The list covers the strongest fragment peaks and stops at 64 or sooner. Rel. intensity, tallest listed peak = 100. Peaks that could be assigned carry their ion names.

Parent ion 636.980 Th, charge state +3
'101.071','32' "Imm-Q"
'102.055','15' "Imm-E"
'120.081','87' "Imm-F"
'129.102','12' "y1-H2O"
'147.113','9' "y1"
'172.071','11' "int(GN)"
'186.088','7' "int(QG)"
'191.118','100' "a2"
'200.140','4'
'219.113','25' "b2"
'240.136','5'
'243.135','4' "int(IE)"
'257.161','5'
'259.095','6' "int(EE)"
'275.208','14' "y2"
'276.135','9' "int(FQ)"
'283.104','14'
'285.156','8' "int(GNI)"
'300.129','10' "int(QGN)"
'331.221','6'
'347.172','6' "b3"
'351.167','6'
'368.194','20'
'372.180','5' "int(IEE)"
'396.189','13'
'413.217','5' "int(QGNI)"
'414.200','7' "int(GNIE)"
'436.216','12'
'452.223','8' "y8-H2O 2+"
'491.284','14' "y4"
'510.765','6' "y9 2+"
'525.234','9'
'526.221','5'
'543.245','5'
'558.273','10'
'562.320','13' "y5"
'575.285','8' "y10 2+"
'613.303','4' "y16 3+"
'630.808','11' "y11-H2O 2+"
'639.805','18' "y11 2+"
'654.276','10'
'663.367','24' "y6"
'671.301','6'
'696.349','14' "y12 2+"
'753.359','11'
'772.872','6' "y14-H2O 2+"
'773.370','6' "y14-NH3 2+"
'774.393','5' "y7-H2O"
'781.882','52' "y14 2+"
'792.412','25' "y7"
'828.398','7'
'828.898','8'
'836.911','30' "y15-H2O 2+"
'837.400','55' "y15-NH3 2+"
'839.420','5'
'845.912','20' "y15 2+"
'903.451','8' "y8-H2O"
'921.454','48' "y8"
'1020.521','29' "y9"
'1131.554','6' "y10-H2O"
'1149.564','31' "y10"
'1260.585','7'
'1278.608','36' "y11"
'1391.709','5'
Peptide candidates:
- AFQGNIEEVEETASEKK (almost certain, 99%)
PTMs: none | Bond coverage: 14 of 16 | Residues the ladder does not order: G4-N5, S14-E15

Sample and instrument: Organisms in this study: Cellulophaga lytica and Pseudosulfitobacter pseudonitzschiae. Sample conditions: material: cells from agar colonies; medium: RMAR agar (1.2% agar). The enzyme used for digestion was trypsin. Run on Orbitrap Exploris 480, fragmented with HCD.